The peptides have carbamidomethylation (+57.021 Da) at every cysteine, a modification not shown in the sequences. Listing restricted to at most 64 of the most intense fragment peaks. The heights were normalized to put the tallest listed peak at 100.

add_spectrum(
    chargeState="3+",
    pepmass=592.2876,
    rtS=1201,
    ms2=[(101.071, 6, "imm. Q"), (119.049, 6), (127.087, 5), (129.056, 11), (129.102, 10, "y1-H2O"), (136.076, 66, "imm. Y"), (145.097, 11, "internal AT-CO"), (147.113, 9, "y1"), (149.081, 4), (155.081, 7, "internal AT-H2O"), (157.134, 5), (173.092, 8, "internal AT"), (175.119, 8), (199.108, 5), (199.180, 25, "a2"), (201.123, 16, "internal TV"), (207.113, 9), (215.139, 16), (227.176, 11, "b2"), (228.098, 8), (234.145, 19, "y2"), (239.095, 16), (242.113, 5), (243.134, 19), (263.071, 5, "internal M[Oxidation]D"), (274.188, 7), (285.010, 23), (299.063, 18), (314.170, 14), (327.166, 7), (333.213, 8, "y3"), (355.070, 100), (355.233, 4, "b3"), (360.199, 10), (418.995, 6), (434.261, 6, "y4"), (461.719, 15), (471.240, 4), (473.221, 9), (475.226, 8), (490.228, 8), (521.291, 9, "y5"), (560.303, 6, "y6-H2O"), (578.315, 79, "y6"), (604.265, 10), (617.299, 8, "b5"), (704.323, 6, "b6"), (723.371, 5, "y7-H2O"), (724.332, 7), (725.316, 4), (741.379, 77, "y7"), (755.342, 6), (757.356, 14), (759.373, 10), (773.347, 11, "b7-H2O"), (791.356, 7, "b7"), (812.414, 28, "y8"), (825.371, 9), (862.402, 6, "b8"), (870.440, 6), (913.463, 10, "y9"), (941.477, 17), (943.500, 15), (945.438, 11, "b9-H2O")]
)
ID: LLQM[Oxidation]DSSATAYGSTVSK - very high, 99%
Elemental formula: C74H123N19O29S
Calculated mass: 1773.8455 Da
Mass error: -2.5 ppm
Neutral mass: 1773.841 Da
Stretches of unproven order: M4-D5

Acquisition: Origin (species): Homo sapiens. Ions fragmented via HCD.